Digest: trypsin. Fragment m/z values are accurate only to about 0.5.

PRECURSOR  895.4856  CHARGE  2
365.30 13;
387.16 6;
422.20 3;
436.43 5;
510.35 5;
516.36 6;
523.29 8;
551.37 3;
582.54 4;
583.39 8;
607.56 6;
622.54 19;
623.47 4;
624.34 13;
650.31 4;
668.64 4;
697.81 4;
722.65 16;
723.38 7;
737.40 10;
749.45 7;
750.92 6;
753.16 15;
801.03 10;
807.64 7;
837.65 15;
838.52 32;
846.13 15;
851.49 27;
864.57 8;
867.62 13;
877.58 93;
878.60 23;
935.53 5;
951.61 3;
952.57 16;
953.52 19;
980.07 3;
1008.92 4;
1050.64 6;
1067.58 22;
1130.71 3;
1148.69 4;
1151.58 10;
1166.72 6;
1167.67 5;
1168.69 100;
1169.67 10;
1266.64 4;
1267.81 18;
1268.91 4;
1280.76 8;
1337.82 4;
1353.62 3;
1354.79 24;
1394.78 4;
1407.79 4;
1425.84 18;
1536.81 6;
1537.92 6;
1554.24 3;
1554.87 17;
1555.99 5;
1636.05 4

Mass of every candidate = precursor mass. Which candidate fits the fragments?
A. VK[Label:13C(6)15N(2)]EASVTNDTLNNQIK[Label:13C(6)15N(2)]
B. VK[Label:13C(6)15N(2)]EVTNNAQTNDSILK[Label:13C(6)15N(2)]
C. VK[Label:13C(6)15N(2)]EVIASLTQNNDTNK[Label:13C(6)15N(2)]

A
Looking at matched b and y ions, we get 25 for A, 8 for B and 6 for C.

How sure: 99%
What each peak is: 510.35 -> y4, 624.34 -> y5, 737.40 -> y6, 838.52 -> y7, 953.52 -> y8, 1067.58 -> y9, 1168.69 -> y10, 1267.81 -> y11, 1354.79 -> y12, 1425.84 -> y13, 1554.87 -> y14, 846.13 -> y15²⁺, 365.30 -> b3, 436.43 -> b4, 523.29 -> b5, 622.54 -> b6, 723.38 -> b7, 952.57 -> b9, 1166.72 -> b11, 1280.76 -> b12, 1394.78 -> b13, 1636.05 -> b15, 1050.64 -> y9-NH3, 1151.58 -> y10-NH3, 1337.82 -> y12-NH3, 1407.79 -> y13-H2O, 1536.81 -> y14-H2O, 1537.92 -> y14-NH3, 1148.69 -> b11-H2O, 753.16 -> b14-H2O²⁺, 623.47 -> b6 13C, 1167.67 -> b11 13C, 1169.67 -> y10 13C, 1268.91 -> y11 13C, 1555.99 -> y14 13C